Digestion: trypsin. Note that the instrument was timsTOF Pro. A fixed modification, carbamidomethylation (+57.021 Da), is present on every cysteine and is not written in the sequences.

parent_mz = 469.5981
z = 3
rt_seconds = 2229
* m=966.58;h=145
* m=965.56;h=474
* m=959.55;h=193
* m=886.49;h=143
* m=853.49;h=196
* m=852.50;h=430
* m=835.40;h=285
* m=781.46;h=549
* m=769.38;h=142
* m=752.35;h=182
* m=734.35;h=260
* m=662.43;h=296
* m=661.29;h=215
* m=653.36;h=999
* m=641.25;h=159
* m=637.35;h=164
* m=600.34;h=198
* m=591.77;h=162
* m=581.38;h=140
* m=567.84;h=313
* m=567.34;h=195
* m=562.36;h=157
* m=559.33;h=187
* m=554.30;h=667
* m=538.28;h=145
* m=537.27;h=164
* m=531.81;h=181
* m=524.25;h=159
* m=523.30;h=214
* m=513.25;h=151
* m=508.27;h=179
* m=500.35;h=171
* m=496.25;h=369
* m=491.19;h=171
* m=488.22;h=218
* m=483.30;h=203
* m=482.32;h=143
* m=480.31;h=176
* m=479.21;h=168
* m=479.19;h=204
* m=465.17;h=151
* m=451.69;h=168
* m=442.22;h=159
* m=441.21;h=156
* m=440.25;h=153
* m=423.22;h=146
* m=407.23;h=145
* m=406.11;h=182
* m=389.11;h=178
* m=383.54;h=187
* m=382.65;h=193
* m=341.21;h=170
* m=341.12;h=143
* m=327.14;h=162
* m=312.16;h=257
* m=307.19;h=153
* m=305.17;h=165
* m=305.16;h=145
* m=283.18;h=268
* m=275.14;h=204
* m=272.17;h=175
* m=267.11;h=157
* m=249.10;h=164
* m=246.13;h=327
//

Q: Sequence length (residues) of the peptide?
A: Residues: 12.

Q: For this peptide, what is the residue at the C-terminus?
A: R, arginine.

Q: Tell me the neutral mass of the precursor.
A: Taking the proton mass 1.00728 off the m/z and then multiplying by 3 gives 1405.772 Da.

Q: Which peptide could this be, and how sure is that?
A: CLAPLAKVIHER
Certainty: high

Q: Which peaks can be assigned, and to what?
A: 653.36: y5+ | 554.30: y4+ | 781.46: y6+ | 965.56: y8+ | 852.50: y7+ | 246.13: a2+ | 523.30: y9-NH3++ | 483.30: y8++ | 853.49: b8+ | 567.34: y10++ | 531.81: y9++ | 537.27: y4-NH3+ | 442.22: b4+ | 966.58: b9+

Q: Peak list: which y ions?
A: y4, y5, y6, y7, y8, y9 and y10.